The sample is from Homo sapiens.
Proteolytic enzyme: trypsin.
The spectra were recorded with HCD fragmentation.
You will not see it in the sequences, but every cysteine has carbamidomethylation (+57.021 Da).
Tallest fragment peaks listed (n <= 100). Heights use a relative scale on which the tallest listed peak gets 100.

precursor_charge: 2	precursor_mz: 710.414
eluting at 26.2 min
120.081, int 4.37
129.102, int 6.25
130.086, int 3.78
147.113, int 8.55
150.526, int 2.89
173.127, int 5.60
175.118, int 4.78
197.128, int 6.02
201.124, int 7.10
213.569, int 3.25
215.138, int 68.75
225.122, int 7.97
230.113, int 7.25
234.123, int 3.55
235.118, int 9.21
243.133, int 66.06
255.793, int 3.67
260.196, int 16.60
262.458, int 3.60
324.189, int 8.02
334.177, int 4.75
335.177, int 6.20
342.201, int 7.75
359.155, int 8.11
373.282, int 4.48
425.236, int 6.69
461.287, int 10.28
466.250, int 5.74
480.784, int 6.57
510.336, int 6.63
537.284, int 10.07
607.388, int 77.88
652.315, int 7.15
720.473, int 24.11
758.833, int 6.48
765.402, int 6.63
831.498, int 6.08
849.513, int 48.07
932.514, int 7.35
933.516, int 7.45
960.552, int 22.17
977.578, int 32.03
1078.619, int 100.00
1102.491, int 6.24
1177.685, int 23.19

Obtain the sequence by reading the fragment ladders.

Precursor at m/z 710.414 and 2+, hence neutral mass 1418.813 Da.

Start at 19.018 (water plus a proton) and follow the y series from the C-terminus:
y1 147.113: +128.095 = K
y2 260.196: +113.083 = L/I
y3 373.282: +113.086 = L/I
y4 510.336: +137.054 = H
y5 607.388: +97.052 = P
y6 720.473: +113.085 = L/I
y7 849.513: +129.040 = maybe E
y8 977.578: +128.065 = Q
y9 1078.619: +101.041 = T
y10 1177.685: +99.066 = V
MH+ exceeds the last y ion by 242.14, corresponding to possibly E + L/I, or K + N

b ladder as read from the N-terminus, with a proton (1.007) as the base:
b2 243.133: +242.126 = possibly E + L/I, or K + N
b3 342.201: +99.068 = V

The steps fix [gap 242.126]VTQ[gap 129.040]LPHLLK, where a mass stands for residues that they leave open. Mass does not tell L from I, so L stands for either.

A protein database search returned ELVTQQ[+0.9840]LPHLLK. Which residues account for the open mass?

The gap of 242.126 is EL, calculated 242.127.
The gap of 129.040 is Q[+0.9840], calculated 129.043.
The peptide's calculated mass is 1418.813 Da.

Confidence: 0.99
Marked peaks: y9 = 1078.619, y5 = 607.388, a2 = 215.138, b2 = 243.133, y7 = 849.513, y8 = 977.578, y6 = 720.473, y10 = 1177.685, y8-NH3 = 960.552, y2 = 260.196, internal LPHL = 461.287, internal PH = 235.118, y1 = 147.113, internal TQQ[+0.9840] = 359.155, b3-H2O = 324.189, b2-H2O = 225.122, b3 = 342.201, internal TQ = 230.113, internal VT = 201.124, b4-H2O = 425.236, y4 = 510.336, y8-NH3²⁺ = 480.784, y1-H2O = 129.102, internal VT-CO = 173.127, y3 = 373.282, y1-NH3 = 130.086